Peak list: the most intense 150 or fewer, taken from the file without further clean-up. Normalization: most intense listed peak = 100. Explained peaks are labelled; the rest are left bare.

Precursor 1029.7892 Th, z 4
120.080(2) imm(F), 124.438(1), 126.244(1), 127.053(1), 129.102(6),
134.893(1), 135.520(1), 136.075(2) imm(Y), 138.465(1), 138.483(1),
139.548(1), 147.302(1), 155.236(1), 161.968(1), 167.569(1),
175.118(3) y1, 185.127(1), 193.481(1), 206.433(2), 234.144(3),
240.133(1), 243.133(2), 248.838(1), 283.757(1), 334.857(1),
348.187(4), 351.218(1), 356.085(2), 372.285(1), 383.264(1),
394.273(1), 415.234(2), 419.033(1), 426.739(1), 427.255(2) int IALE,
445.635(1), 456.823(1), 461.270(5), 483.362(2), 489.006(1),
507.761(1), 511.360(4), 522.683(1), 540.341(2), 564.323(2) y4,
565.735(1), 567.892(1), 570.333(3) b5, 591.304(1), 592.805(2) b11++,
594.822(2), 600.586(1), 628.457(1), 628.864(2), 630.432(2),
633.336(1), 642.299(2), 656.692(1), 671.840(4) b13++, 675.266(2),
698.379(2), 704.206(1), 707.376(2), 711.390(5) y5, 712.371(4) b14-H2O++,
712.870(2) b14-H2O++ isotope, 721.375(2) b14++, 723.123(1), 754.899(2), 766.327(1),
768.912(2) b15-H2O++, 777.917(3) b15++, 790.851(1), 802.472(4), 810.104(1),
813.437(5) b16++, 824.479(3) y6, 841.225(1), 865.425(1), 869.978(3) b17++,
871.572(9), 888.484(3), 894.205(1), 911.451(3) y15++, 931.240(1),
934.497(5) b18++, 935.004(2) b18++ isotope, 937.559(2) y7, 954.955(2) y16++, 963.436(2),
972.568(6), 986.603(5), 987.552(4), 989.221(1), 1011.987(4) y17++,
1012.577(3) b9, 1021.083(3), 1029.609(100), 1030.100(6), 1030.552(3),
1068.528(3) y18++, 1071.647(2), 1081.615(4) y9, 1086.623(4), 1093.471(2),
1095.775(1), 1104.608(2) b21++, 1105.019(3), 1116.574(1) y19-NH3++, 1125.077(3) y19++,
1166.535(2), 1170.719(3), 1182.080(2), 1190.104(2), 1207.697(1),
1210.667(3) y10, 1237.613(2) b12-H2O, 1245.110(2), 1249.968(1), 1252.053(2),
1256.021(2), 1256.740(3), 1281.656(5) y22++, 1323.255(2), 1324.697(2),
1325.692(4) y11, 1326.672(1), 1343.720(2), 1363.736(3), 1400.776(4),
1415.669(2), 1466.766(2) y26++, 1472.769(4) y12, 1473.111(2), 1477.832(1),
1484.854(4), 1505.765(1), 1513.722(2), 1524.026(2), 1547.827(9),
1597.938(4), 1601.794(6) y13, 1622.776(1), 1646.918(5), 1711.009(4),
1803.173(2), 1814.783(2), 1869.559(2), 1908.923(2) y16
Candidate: EVGRKPPTFGDASVIALELLNSGYEFDEGSIIFNKFR
ID confidence: 0.99
Mods: none
Mass error: +6.6 ppm
Share of listed intensity explained: 25%
Source protein: ATP synthase F(1) complex subunit gamma, mitochondrial (ATP5F1C, P36542)
Location: 155-191
Protein's organism: Homo sapiens

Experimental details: Sample species: Homo sapiens. Recorded for this sample: clinical group: histologically normal; time: fetal; material: heart; extract: basic reversed-phase peptide fractionation; method: basic reversed-phase fractionation, LTQ Orbitrap Elite; fraction: 16. Digestion protease: trypsin. MS/MS fragmentation: HCD.